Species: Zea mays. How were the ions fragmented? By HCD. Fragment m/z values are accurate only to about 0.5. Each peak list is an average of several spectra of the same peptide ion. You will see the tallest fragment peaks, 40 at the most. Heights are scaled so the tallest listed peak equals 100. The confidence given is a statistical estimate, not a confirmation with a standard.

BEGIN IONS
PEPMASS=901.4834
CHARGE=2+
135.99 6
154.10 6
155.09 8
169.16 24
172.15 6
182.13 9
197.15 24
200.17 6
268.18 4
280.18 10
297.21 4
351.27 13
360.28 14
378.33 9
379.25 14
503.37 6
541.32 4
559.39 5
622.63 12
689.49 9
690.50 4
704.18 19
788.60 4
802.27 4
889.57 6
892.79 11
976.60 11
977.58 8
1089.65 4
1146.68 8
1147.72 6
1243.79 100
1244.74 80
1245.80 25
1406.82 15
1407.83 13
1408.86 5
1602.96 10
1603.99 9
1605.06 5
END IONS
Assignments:
ion	m/z
y5	503.37
y6	689.49
y7	788.60
y8	889.57
y9	976.60
y10	1089.65
y11	1146.68
y12	1243.79
y12++	622.63
y13	1406.82
y13++	704.18
y15	1602.96
y15++	802.27
b2	200.17
b3	297.21
b5	559.39
b2-H2O	182.13
b3-NH3	280.18
b4-H2O	378.33
b4-NH3	379.25
b5-H2O	541.32
a2	172.15
p-H2O++	892.79
y6 isotope	690.50
y9 isotope	977.58
y11 isotope	1147.72
y12 isotope	1244.74
y13 isotope	1407.83
y15 isotope	1603.99
Assignment: QAPVYPGLSTVWGSLAR
Probability: 99%
Close rivals: none found
Residues whose order the peaks leave open: Q1-A2, G13-R17